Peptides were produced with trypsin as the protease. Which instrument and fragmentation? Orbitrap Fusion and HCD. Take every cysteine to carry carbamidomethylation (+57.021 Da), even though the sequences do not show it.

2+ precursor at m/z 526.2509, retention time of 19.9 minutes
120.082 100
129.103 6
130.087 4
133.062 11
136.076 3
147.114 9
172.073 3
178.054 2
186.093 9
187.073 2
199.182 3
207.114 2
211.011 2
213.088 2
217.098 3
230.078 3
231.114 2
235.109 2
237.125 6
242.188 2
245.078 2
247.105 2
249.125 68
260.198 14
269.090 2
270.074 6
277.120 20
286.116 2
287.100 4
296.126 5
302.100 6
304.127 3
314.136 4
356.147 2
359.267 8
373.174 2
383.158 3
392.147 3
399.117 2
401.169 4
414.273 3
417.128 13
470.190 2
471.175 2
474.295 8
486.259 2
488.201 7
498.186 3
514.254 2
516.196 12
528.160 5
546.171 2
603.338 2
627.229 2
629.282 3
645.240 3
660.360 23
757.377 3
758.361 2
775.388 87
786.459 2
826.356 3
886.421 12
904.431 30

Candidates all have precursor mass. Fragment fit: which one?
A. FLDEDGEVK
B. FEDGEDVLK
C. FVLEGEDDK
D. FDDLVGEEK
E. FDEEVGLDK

Pick B, FEDGEDVLK. The b and y ions that match come to 2 for A, 10 for B, 2 for C, 2 for D and 4 for E.

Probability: 0.99
Fragment matches: 147.114 (y_1) | 260.198 (y_2) | 359.267 (y_3) | 474.295 (y_4) | 603.338 (y_5) | 660.360 (y_6) | 775.388 (y_7) | 904.431 (y_8) | 277.120 (b_2) | 392.147 (b_3) | 129.103 (y_1-H2O) | 130.087 (y_1-NH3) | 242.188 (y_2-H2O) | 757.377 (y_7-H2O) | 758.361 (y_7-NH3) | 886.421 (y_8-H2O) | 249.125 (a_2) | 187.073 (int. GE) | 245.078 (int. ED) | 302.100 (int. EDG) | 401.169 (int. GEDV) | 417.128 (int. DGED) | 120.082 (Imm-F)